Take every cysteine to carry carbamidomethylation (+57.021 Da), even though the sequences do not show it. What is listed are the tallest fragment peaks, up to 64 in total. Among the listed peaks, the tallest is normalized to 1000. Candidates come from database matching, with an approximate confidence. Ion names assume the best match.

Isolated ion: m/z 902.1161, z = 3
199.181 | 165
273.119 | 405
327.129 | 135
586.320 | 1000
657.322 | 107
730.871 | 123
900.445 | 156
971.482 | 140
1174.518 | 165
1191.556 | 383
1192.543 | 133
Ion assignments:
586.320 y5
273.119 b3
1191.556 y11
1174.518 b12
900.445 y8
971.482 y9
327.129 int(PDN)
657.322 b7
Suggested sequence: SGQVDAVTTDEAILIGYAAQDPDNLK (90%)
PTMs: none
Theoretical neutral mass: 2703.3239 Da
Mass error: +0.9 ppm
Matched intensity: 86%

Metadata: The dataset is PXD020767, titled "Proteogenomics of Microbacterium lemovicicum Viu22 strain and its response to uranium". The specimen is from Microbacterium sp. LEw-1055. Shotgun proteomics of the bacterium Microbacterium lemovicicum Viu22 exposed to 10 µM uranyl nitrate versus an untreated control, sampled at 30 min, 4 h and 24 h. Proteins were identified against a database derived from the strain's complete genome. The peptides come from proteins digested with trypsin. The instrument in this experiment was Q Exactive HF.